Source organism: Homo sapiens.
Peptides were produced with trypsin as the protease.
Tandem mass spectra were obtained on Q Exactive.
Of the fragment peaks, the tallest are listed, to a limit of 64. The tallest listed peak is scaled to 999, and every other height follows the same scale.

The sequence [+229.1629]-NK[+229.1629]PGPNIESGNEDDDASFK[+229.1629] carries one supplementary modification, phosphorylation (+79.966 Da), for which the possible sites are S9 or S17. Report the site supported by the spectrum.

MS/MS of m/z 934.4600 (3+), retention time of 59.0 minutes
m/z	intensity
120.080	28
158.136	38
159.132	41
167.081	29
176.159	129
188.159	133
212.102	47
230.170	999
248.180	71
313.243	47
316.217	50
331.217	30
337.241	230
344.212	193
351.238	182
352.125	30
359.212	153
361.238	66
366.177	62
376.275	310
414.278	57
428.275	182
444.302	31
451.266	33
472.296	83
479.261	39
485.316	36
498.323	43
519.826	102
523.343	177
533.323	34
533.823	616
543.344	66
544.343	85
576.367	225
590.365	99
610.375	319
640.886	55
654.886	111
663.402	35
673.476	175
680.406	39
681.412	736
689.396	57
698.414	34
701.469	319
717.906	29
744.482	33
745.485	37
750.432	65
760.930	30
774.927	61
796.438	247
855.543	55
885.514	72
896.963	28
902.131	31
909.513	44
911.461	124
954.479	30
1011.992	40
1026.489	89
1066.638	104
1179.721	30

The modification lies on S9, hence [+229.1629]-NK[+229.1629]PGPNIES[+79.9663]GNEDDDASFK[+229.1629]. y3 at 610.375, y4 at 681.412 and y5 at 796.438 can be explained by S9 but not by S17.

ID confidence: 99%
Peaks accounted for:
- 120.080: immonium F
- 212.102: int PN
- 230.170: cleaved tag
- 316.217: a1
- 344.212: b1
- 351.238: b2++
- 366.177: int PGPN
- 376.275: y1
- 428.275: b4++
- 479.261: int PGPNI
- 523.343: y2
- 533.823: b6++
- 590.365: b7++
- 610.375: y3
- 654.886: b8++
- 663.402: y4-H2O
- 673.476: a2
- 681.412: y4
- 689.396: b9-H3PO4++
- 701.469: b2
- 717.906: b10-H3PO4++
- 774.927: b11-H3PO4++
- 796.438: y5
- 855.543: b4
- 896.963: b13-H3PO4++
- 911.461: y6
- 954.479: b14-H3PO4++
- 1011.992: b15-H3PO4++
- 1026.489: y7
- 1066.638: b6
- 1179.721: b7